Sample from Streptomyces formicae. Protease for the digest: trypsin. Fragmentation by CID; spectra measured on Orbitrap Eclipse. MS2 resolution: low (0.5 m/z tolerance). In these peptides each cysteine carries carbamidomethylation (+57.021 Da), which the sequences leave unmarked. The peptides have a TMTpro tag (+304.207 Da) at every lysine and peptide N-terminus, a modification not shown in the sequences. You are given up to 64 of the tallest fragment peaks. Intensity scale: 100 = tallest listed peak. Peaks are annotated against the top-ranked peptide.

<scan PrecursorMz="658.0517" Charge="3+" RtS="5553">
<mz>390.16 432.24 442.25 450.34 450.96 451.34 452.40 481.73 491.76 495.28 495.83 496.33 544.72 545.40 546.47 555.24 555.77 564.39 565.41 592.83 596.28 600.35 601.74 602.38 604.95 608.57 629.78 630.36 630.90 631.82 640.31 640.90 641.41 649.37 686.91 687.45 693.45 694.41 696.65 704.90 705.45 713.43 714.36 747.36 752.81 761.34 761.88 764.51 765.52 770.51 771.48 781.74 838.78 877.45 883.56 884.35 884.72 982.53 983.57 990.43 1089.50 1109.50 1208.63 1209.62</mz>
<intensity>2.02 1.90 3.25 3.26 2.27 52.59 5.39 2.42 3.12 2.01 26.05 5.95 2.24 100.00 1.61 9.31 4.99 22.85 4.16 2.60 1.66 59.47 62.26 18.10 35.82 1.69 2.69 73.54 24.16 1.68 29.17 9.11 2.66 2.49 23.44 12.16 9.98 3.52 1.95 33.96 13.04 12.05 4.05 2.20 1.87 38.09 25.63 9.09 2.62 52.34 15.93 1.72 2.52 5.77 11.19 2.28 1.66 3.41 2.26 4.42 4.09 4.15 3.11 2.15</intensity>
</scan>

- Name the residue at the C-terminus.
  R (arginine).

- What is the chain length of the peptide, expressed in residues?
  Residue count: 16.

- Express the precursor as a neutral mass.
  (m/z − 1.00728) × 3 = 1971.133 Da.

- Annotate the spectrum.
  390.16 (y3); 600.35 (y5); 713.43 (y6); 770.51 (y7); 883.56 (y8); 442.25 (y8^2+); 982.53 (y9); 491.76 (y9^2+); 877.45 (b6); 990.43 (b7); 495.83 (b7^2+); 1089.50 (b8); 545.40 (b8^2+); 601.74 (b9^2+); 630.36 (b10^2+); 686.91 (b11^2+); 714.36 (y6 isotope); 771.48 (y7 isotope); 983.57 (y9 isotope)

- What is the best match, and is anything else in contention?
  VTGAEDIVLGLPLTNR
Posterior probability: 0.99

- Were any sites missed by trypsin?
  None were missed.

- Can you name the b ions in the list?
  b6, b7, b8, b9, b10 and b11.

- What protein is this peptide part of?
  Siderophore biosynthesis non-ribosomal peptide synthetase modules (KY5_3423, A0A291Q9R1), residues 270 to 285.